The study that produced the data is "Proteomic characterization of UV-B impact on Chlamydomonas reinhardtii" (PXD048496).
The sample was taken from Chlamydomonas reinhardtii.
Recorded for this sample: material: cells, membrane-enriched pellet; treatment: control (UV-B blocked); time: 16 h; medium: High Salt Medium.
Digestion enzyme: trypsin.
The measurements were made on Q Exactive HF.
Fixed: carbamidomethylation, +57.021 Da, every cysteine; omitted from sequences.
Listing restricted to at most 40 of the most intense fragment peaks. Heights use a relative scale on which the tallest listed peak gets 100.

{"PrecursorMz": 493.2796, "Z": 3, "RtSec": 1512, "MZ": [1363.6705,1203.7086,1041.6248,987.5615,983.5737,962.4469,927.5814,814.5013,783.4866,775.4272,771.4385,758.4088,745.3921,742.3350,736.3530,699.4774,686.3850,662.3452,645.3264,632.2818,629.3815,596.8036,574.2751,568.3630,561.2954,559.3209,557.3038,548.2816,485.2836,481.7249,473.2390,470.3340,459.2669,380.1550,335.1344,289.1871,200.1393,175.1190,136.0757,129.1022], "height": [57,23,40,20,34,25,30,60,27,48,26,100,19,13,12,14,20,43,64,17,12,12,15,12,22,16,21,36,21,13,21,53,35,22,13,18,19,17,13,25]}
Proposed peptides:
1. TATYNLDTKPLLK (90%)
Calculated mass: 1476.8188 Da
Bond coverage: 5 of 12
Source protein: Elongation factor Tu, chloroplastic (CHLRE_17g737250v5, A8JCA8)
Protein positions: 422-434
Protein's organism: Chlamydomonas reinhardtii
Measured neutral mass: 1476.817 Da
Residues whose order the peaks leave open: T1-Y4, T8-K9, P10-K13
Annotation: y1-H2O (129.1022); imm Y (136.0757); y4 (470.3340); y6 (699.4774); y7 (814.5013); y8 (927.5814); y9 (1041.6248)